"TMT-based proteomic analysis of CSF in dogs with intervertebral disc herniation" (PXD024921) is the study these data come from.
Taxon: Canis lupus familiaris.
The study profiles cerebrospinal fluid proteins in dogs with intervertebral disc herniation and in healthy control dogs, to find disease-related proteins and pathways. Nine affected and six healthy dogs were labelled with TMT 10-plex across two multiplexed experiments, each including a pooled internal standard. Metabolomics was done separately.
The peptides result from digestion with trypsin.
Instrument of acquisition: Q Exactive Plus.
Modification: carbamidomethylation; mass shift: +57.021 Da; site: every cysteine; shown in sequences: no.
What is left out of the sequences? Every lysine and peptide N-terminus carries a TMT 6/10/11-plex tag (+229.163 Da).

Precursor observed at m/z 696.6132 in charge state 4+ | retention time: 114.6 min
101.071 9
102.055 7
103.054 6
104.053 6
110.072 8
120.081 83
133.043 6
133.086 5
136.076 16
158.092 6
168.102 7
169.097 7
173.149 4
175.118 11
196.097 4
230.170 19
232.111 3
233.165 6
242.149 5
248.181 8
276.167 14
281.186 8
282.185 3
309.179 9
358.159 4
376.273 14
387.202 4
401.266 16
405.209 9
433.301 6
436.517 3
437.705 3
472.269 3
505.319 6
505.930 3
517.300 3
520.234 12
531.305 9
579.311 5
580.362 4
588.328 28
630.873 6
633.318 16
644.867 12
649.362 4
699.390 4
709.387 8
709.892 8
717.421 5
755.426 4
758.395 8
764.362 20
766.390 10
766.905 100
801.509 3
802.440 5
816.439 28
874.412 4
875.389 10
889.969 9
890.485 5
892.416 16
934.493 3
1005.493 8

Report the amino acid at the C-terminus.
That is arginine (R).

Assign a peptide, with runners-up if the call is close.
VKDMENLEDVFIQMLDETR
Probability: 0.99
Other candidates: none in contention

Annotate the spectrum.
ion	m/z
immonium Q	101.071
immonium E	102.055
immonium M	104.053
immonium F	120.081
y1-NH3+	158.092
y1+	175.118
whole tag	230.170
int. IQ	242.149
y2+	276.167
int. LED	358.159
y3-H2O+	387.202
b3++	401.266
y3+	405.209
y7-H2O++	437.705
y4+	520.234
b5++	531.305
b6++	588.328
y5+	633.318
b7++	644.867
b8++	709.387
b8++ 13C	709.892
b9-NH3++	758.395
y6+	764.362
b9++	766.905
b3+	801.509
b10++	816.439
y7-H2O+	874.412
y7-NH3+	875.389
b11++	889.969
y7+	892.416
y8+	1005.493

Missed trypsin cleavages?
1 in total, after K2.

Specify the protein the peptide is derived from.
Complement factor B (CFB, A0A8C0RS56), residues 485 to 503.